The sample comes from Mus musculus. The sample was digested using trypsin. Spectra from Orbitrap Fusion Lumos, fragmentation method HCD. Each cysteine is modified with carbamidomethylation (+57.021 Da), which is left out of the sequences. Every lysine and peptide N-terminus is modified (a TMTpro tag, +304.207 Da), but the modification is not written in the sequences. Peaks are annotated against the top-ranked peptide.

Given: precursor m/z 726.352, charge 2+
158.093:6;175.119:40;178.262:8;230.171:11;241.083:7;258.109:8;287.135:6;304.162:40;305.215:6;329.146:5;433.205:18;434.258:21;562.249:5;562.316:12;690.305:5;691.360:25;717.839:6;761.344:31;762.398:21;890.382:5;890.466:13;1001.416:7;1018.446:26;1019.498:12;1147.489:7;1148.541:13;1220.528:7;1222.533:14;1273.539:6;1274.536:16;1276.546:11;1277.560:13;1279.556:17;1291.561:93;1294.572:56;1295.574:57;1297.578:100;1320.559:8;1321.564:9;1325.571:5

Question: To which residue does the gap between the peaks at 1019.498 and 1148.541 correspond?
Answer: The step is 129.043; glutamate (E) has residue mass 129.043 and matches it.

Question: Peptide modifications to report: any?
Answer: No.

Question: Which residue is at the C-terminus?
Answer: That is arginine (R).

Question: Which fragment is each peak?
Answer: 175.119 is y_1 | 304.162 is y_2 | 761.344 is y_6 | 1018.446 is y_8 | 691.360 is b_3 | 762.398 is b_4 | 434.258 is b_1 | 433.205 is y_3 | 1148.541 is b_7 | 562.316 is b_2 | 1019.498 is b_6 | 258.109 is internal-QE | 1001.416 is y_8-NH3 | 158.093 is y_1-NH3 | 287.135 is y_2-NH3 | 305.215 is tag ion | 717.839 is precursor-NH3++ | 329.146 is internal-QEA | 562.249 is y_4 | 890.382 is y_7 | 690.305 is y_5

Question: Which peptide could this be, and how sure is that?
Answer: EQEAQEEER [near certain]

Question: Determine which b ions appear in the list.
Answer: b1, b2, b3, b4, b6 and b7.

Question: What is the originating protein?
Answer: LIM domain only 7 (Lmo7, A0AAQ4VMW3), residues 1357 to 1365.

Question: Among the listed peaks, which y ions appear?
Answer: y1, y2, y3, y4, y5, y6, y7 and y8.

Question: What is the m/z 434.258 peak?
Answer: m/z 434.258 = b_1; the first residue (E), charge 1+.